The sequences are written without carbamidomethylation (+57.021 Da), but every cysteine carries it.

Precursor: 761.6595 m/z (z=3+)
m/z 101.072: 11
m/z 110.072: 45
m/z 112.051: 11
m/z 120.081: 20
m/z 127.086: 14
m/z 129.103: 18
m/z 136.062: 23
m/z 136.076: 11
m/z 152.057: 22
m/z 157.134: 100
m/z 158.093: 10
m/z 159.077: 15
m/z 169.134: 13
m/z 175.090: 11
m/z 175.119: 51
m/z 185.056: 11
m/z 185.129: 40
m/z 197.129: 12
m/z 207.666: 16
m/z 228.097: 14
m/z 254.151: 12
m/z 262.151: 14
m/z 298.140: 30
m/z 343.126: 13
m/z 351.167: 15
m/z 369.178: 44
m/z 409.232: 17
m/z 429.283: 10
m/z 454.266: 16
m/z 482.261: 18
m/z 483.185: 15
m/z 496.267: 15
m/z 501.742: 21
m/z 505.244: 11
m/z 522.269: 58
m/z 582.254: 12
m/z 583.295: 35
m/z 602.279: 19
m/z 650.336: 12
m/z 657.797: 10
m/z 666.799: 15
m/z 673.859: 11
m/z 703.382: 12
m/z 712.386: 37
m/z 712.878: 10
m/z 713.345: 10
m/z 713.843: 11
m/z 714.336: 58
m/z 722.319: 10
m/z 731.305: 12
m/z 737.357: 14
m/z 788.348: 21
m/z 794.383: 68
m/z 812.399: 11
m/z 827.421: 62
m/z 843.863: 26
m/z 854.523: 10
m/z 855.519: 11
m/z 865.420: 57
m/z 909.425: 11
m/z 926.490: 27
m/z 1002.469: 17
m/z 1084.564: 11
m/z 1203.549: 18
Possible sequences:
1. AIS(+79.97)DLQNEEGGSHAGSQPYSR: very high
Elemental formula: C90H140N29O39P
Mass error: -1.5 ppm
Share of listed intensity explained: 52%
Bond coverage: 12 of 20
Taxon: Neurospora crassa
Neutral mass: 2281.957 Da
What each peak is:
- 101.072: immonium Q
- 110.072: immonium H
- 136.076: immonium Y
- 157.134: a2
- 158.093: y1-NH3
- 175.119: y1
- 185.129: b2
- 254.151: b3-H3PO4
- 262.151: y2
- 369.178: y6++
- 482.261: b5-H3PO4
- 501.742: y9++
- 505.244: y4-NH3
- 522.269: y4
- 602.279: y12++
- 650.336: y5
- 657.797: y13-H2O++
- 666.799: y13++
- 722.319: y14-H2O++
- 737.357: y6
- 788.348: y15++
- 794.383: y7
- 843.863: y16-NH3++
- 865.420: y8
- 1002.469: y9
- 1203.549: y12

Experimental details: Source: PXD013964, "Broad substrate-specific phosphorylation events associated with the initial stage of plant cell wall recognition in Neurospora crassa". Species: Neurospora crassa. Conditions of this sample: strain: FGSC 2489; genotype: wild type; medium: Vogel's salts, pre-grown on 2% sucrose; treatment: D-glucose; dose: 2 mM; time: 2 minute; extract: IMAC phosphopeptide enrichment. The proteins were cleaved with trypsin. Source instrument: Q Exactive.